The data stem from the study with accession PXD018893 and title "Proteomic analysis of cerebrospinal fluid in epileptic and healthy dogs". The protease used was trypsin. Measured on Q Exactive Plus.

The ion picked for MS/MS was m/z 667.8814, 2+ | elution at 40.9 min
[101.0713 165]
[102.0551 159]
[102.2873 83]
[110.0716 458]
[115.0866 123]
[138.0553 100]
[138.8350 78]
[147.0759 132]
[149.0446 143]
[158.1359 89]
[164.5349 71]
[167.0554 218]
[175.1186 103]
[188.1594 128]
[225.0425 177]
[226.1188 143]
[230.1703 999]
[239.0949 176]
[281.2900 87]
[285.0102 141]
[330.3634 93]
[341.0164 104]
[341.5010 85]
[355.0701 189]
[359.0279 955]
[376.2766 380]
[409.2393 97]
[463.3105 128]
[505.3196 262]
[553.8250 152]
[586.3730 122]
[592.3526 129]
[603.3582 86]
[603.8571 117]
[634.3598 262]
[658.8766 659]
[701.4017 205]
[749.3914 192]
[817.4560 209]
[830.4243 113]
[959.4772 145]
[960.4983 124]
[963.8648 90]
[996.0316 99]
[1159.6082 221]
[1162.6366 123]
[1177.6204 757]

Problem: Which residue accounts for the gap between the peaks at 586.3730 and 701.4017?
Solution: They sit 115.0287 apart, and that matches aspartate (D) (residue mass 115.0269).

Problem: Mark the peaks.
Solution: 376.28 (y1) | 505.32 (y2) | 634.36 (y3) | 749.39 (y4) | 553.83 (y5(2+)) | 603.36 (y6(2+)) | 586.37 (b3) | 701.40 (b4) | 959.48 (b6) | 102.06 (a1) | 658.88 (precursor-H2O(2+)) | 230.17 (cleaved tag) | 603.86 (y6(2+) iso1)

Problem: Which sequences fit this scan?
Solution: EVK(tmt)DEEK(tmt) [very high, 99%]

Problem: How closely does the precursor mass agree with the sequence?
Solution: The expected m/z is 667.8820, making the error -0.9 ppm.

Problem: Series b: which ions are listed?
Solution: b3, b4 and b6.

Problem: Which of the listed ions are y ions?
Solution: y1, y2, y3, y4, y5 and y6.